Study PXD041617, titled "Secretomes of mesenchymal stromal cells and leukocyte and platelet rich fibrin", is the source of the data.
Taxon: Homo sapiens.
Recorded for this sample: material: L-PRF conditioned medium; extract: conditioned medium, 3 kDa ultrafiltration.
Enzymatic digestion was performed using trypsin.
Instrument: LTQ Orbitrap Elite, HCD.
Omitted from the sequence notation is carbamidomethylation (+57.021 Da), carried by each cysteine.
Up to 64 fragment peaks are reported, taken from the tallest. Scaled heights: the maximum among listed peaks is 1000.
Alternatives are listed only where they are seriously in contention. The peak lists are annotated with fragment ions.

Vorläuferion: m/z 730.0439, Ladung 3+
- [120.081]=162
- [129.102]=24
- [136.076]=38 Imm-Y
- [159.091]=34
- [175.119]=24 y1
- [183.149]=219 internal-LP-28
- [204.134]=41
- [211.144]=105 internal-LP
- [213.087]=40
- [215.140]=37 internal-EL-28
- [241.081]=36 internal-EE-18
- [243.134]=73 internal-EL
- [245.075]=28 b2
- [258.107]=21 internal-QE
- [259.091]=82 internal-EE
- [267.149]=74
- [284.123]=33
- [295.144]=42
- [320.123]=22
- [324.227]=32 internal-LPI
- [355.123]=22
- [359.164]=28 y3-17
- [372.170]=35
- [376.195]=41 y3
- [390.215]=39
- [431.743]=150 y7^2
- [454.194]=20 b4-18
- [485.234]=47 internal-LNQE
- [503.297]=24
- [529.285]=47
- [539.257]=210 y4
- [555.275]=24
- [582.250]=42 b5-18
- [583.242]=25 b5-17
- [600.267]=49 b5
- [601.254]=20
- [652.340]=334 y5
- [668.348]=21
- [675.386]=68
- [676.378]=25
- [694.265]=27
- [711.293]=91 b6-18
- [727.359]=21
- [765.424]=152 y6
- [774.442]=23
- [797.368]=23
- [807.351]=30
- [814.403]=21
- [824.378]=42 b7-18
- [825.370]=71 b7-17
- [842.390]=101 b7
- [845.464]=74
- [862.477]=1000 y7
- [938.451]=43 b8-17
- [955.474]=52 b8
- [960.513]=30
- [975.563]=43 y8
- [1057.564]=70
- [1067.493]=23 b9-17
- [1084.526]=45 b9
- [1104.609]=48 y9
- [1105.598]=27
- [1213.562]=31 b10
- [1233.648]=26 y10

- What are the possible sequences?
  1. EDLNQELLEELPILYNSR (confident, 99%)

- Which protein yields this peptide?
  Bridging integrator 2 (BIN2, Q9UBW5), residues 185 to 202.

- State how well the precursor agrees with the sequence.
  The computed m/z is 730.0426; the error is therefore +1.8 ppm.

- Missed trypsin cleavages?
  Missed sites: 0.

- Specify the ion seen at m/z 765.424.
  The peak at m/z 765.424 is assigned to y6, which represents the last 6 residues (ILYNSR), charge 1+.